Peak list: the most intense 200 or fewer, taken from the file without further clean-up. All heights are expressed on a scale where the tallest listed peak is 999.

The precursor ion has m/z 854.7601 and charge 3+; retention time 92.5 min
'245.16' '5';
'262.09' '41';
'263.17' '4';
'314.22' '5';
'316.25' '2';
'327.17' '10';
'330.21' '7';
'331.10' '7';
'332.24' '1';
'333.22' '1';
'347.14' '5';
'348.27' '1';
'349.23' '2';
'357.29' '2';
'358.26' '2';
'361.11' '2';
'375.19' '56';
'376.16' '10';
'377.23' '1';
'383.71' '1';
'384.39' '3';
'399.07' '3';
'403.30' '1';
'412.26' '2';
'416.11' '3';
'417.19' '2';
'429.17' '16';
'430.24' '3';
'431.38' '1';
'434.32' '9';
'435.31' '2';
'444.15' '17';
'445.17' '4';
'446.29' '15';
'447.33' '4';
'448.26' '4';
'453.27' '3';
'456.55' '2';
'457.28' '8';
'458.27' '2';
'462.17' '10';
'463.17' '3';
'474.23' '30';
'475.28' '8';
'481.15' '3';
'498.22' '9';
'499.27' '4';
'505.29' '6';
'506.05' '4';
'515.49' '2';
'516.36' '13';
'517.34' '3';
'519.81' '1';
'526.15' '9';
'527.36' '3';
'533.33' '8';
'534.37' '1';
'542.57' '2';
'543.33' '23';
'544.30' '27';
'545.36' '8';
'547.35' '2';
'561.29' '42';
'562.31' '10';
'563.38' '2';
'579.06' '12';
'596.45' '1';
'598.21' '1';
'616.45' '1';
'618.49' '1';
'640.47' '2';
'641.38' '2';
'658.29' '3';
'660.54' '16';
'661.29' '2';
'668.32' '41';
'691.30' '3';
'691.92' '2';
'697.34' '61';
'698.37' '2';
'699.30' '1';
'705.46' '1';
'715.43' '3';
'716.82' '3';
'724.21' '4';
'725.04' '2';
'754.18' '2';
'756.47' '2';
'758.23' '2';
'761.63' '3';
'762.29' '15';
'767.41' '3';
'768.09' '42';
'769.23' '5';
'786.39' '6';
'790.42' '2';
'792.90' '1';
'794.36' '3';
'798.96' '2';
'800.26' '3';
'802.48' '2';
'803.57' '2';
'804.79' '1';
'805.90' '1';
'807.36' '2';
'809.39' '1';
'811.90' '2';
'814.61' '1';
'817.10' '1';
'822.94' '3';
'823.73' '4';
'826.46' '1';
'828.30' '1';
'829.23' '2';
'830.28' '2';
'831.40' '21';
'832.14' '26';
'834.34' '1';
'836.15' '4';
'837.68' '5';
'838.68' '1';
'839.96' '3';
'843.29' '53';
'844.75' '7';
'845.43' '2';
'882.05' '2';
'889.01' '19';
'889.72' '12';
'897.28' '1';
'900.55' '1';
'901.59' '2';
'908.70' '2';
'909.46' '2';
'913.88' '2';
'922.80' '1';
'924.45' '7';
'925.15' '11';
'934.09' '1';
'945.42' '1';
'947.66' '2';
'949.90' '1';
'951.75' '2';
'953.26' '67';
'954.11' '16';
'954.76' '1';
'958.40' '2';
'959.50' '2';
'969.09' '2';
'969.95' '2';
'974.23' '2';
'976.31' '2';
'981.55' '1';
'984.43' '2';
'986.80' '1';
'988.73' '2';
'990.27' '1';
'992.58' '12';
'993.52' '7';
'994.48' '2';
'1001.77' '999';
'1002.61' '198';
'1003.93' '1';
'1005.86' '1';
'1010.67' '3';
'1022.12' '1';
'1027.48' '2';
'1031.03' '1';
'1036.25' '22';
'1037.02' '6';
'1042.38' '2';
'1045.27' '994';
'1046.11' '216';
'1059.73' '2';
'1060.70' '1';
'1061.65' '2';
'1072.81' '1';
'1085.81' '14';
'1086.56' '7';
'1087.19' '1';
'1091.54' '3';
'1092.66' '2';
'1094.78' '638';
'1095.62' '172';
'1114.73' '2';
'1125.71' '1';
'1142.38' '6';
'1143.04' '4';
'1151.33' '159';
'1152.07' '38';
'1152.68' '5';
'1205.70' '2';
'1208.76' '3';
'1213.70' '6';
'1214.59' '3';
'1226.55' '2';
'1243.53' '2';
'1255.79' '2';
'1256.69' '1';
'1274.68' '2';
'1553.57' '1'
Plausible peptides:
1. FNIVSPGADQTIYFPYTETSRR [90%]
Mods: none
Chemical formula: C116H172N30O36
Error: +1.3 ppm
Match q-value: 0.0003
Neutral mass: 2561.258 Da
Residues whose order the peaks leave open: F1-N2, G7-D9, Q10-R22
Explained peaks:
b2 262.09
b3 375.19
b3 13C 376.16
b4 474.23
b4 13C 475.28
b5-H2O 543.33
b5-NH3 544.30
b5-NH3 13C 545.36
b5 561.29
b5 13C 562.31
y17 3+ 668.32
y13 2+ 831.40
y16 2+ 953.26
y17 2+ 1001.77
y18-H2O 2+ 1036.25
y18 2+ 1045.27
y19 2+ 1094.78
y20 2+ 1151.33

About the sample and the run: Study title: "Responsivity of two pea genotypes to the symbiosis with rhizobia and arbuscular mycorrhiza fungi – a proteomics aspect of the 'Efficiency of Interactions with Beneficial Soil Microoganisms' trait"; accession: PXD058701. Derived from Lathyrus oleraceus. Digest: trypsin. Data were collected with CID fragmentation on LTQ Orbitrap. Fragments were measured at unit resolution, so match them within 0.5 m/z.